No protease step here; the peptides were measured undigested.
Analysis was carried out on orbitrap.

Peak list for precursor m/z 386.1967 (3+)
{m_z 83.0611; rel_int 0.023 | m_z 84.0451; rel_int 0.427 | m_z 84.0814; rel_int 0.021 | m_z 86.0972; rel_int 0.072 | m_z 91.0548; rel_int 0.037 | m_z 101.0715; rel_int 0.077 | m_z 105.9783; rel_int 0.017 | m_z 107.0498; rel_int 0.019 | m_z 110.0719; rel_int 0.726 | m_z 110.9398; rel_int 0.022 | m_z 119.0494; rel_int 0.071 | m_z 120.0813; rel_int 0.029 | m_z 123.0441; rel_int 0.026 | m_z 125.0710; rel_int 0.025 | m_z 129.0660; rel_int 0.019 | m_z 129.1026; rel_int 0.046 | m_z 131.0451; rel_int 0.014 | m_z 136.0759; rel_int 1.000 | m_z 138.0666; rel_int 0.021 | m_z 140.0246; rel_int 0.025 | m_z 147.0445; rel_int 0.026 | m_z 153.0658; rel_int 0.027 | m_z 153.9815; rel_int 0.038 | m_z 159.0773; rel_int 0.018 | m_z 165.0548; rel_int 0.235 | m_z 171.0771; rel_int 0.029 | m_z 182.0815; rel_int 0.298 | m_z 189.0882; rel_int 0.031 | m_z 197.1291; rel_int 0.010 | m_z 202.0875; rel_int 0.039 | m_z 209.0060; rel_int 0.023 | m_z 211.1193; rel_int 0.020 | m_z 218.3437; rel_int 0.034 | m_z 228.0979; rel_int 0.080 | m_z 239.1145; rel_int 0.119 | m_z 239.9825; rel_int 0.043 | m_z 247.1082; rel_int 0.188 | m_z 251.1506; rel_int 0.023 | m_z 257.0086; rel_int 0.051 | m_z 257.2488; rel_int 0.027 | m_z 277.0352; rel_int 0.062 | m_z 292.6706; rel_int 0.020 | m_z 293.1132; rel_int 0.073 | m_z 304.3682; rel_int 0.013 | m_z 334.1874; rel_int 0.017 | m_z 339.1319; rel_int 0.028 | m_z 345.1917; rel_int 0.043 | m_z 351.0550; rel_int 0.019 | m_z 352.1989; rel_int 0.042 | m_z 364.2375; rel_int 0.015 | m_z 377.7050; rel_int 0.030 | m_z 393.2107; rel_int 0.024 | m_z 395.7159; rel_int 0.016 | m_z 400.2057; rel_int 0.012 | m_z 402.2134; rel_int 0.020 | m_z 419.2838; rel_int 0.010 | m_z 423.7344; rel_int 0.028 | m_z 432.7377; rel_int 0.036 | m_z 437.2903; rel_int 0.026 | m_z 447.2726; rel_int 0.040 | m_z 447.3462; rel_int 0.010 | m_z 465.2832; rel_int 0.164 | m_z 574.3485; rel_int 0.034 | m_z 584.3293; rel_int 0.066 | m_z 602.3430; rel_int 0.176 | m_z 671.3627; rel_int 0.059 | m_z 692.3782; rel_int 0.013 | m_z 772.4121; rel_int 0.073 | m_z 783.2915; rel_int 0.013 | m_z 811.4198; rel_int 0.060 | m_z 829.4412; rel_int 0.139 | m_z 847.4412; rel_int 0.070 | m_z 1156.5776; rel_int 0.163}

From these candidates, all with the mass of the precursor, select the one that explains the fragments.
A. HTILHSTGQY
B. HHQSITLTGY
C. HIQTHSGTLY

Answer A: HTILHSTGQY. For the b and y ions, the match counts are 8 for A, 2 for B and 2 for C.

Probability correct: 99%
Assignments: imm Q-NH3 at 84.0451, imm L/I at 86.0972, imm Q at 101.0715, imm H at 110.0719, imm Y at 136.0759, int(TG) at 159.0773, int(ST-H2O) at 171.0771, y1 at 182.0815, int(ST) at 189.0882, a2 at 211.1193, b2 at 239.1145, int(LH) at 251.1506, b5-H2O^2 at 292.6706, y2-NH3 at 293.1132, b3-H2O at 334.1874, b6^2 at 345.1917, b3 at 352.1989, int(ILH) at 364.2375, b7^2 at 395.7159, a4 at 437.2903, b4-H2O at 447.2726, b4 at 465.2832, a5 at 574.3485, b5-H2O at 584.3293, b5 at 602.3430, b6-H2O at 671.3627, b7-H2O at 772.4121, b8-H2O at 829.4412, b8 at 847.4412, precursor at 1156.5776